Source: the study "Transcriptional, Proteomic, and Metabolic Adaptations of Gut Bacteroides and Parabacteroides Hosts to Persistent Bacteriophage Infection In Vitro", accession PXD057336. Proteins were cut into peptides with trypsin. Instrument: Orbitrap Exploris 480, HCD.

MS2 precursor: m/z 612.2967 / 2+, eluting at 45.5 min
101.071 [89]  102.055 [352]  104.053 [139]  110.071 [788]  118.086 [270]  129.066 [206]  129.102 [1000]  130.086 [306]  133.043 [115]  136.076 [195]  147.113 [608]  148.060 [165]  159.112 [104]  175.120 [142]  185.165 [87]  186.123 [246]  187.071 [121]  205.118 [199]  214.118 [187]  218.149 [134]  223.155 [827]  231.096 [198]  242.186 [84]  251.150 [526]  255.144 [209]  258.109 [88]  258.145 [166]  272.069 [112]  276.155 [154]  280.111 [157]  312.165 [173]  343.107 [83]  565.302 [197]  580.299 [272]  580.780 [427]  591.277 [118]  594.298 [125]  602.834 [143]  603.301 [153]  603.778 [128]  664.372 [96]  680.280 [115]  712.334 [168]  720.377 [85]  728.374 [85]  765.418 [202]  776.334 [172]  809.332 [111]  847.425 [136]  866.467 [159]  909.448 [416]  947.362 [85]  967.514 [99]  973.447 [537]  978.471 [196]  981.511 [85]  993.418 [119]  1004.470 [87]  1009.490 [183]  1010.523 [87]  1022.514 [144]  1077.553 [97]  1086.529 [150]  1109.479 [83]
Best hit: HITVNYM[+15.9949]MAK
Chance of being right: 60%
Could also be: HITVNYMM[+15.9949]AK 40%
Explained peaks (best match): y1-H2O at 129.102, a2 at 223.155, imm(H) at 110.071, y1 at 147.113, y8 at 973.447, b2 at 251.150, y8-CH4SO at 909.448, y1-NH3 at 130.086, precursor-CH4SO++ at 580.299, b5 at 565.302, imm(Y) at 136.076, y9 at 1086.529, imm(M) at 104.053, y2 at 218.149, precursor-NH3++ at 603.778, b6 at 728.374
Probable co-eluting peptide: AGETTTVTAVM[+15.9949]K [z=2] - b2 at 129.066, b3 at 258.109, y6 at 664.372, y7 at 765.418, y8 at 866.467, y9 at 967.514